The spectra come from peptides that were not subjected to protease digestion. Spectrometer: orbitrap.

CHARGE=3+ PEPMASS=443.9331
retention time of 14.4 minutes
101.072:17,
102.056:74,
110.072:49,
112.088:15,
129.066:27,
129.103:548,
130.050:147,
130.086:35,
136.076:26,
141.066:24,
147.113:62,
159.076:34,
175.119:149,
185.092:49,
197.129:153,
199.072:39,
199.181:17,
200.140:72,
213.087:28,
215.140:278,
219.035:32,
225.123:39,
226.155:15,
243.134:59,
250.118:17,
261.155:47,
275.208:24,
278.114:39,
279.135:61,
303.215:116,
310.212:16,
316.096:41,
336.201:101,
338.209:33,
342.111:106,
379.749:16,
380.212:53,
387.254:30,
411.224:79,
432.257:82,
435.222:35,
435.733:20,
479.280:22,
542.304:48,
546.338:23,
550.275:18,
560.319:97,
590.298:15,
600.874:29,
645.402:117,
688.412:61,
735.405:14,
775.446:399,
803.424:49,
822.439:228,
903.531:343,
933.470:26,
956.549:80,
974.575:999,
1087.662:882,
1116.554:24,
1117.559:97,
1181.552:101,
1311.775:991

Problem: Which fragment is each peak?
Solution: y1+ at 175.119, y2+ at 303.215, y3+ at 432.257, y4+ at 560.319, y5+ at 688.412, y6+ at 775.446, y7+ at 903.531, y8+ at 974.575, y9+ at 1087.662, y10++ at 600.874, b2+ at 243.134, y4-H2O+ at 542.304, y8-NH3++ at 479.280, b2-H2O+ at 225.123, b3-H2O+ at 338.209, a1+ at 102.056, a2+ at 215.140, internal-AK at 200.140, imm(Q) at 101.072, imm(R-NH3) at 112.088

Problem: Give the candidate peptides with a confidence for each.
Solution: ELIAKSKQEKR, probability 0.99

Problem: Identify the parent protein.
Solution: Nucleolar protein 14 (NOP14, P78316), residues 195 to 205.

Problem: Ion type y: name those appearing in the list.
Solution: y1, y2, y3, y4, y5, y6, y7, y8, y9 and y10.

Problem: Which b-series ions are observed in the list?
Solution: b2.